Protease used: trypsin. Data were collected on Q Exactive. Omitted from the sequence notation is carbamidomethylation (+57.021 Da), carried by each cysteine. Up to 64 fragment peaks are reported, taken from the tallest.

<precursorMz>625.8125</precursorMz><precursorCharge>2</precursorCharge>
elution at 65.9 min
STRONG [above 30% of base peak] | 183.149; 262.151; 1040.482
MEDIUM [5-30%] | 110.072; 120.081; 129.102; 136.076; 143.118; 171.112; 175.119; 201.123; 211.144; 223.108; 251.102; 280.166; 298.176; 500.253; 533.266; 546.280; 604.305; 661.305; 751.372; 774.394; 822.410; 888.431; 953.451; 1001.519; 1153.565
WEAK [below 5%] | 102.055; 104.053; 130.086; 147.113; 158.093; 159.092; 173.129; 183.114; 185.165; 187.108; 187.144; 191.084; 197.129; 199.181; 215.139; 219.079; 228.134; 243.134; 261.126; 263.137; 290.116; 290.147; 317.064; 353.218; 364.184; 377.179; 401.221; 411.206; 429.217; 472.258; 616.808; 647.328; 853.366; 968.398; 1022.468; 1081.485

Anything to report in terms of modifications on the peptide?
No reportable modification.

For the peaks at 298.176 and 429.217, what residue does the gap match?
A gap of 131.041 fits methionine (M), residue mass 131.040.

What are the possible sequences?
PISMAFAGVDSR (0.99)

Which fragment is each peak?
183.149 (a2) | 1040.482 (y10) | 262.151 (y2) | 822.410 (y8) | 211.144 (b2) | 298.176 (b3) | 751.372 (y7) | 604.305 (y6) | 953.451 (y9) | 533.266 (y5) | 1153.565 (y11) | 175.119 (y1) | 120.081 (immonium F) | 280.166 (b3-H2O) | 201.123 (IS internal) | 500.253 (b5) | 411.206 (b4-H2O) | 429.217 (b4) | 104.053 (immonium M) | 228.134 (AGV internal) | 472.258 (a5) | 1022.468 (y10-H2O) | 183.114 (IS-H2O internal) | 290.116 (SMA internal) | 191.084 (SM-CO internal) | 377.179 (y3) | 219.079 (SM internal) | 401.221 (a4) | 647.328 (b6) | 173.129 (IS-CO internal) | 158.093 (y1-NH3) | 616.808 (p-H2O++)

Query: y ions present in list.
y1, y2, y3, y5, y6, y7, y8, y9, y10 and y11.

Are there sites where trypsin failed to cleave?
None present.

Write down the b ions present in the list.
b2, b3, b4, b5 and b6.